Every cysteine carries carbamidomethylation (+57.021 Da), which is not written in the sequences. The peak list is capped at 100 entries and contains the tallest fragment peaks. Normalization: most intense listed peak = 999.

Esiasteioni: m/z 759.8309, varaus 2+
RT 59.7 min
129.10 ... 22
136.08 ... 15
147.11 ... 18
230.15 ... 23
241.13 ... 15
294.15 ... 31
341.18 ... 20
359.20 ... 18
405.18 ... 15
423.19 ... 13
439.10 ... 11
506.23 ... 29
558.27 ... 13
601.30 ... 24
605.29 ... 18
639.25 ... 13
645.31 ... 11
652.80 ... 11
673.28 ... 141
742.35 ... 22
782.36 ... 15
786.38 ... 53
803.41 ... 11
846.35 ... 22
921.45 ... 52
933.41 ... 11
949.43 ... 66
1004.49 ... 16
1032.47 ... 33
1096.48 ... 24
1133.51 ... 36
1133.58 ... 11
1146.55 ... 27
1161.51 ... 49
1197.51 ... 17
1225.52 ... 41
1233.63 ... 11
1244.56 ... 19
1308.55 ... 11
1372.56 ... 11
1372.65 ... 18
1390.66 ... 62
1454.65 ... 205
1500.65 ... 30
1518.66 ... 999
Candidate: TREGNDLYM(ox)EM(ox)K, 99%
Mods: oxidation on M9 and oxidation on M11
Elemental formula: C61H99N17O24S2
Monoisotopic mass: 1517.6490 Da
Precursor mass error: -1.2 ppm
Order taken from the database: T1-N5
Fragment ions:
mz,ion
129.10,y1-H2O
136.08,immonium Y
241.13,b2-NH3
294.15,y2
359.20,a3
405.18,y3-H2O
423.19,y3
506.23,y4-CH4SO
558.27,b5
673.28,b6
786.38,b7
921.45,a8
949.43,b8
1032.47,b9-CH4SO
1096.48,b9
1197.51,y10-CH4SO
1225.52,b10
1308.55,b11-CH4SO
1372.56,b11
1518.66,p

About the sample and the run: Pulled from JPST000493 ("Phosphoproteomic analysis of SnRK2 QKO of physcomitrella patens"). Recorded for this sample: organism: Physcomitrella patens. The digestion used trypsin. Spectrometer: TripleTOF 5600.